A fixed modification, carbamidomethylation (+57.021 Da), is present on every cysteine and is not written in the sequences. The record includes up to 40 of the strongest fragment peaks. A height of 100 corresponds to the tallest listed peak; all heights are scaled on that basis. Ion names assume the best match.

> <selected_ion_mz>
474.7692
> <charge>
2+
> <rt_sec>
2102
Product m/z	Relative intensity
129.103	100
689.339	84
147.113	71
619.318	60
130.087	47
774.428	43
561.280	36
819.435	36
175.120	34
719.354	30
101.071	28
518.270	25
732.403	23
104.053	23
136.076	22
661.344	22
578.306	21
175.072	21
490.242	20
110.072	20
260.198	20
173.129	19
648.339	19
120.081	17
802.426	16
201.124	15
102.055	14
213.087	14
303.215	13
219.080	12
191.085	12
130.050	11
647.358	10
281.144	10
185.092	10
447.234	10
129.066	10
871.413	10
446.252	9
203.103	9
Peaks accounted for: 147.113 y1; 260.198 y2; 490.242 b3; 561.280 b4; 281.144 b4++; 689.339 b5; 802.426 b6; 129.103 y1-H2O; 130.087 y1-NH3; 661.344 a5; 774.428 a6; 101.071 imm. Q; 136.076 imm. Y
Best hit: (ac)-RYQAQIK
Reliability: 70%
Neutral mass: 947.524 Da

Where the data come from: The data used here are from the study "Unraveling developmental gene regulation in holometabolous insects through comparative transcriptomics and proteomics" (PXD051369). Taxon: Bombyx mori. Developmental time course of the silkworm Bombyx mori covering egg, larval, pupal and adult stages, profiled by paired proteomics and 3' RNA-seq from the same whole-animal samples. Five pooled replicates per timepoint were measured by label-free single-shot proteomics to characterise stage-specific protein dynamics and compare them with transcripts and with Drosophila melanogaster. Conditions of this sample: material: whole animal; time: pupa, day 3 post-pupation; stage: pupa. The peptides result from digestion with trypsin. MS2 spectra: HCD, acquired on Orbitrap Exploris 480.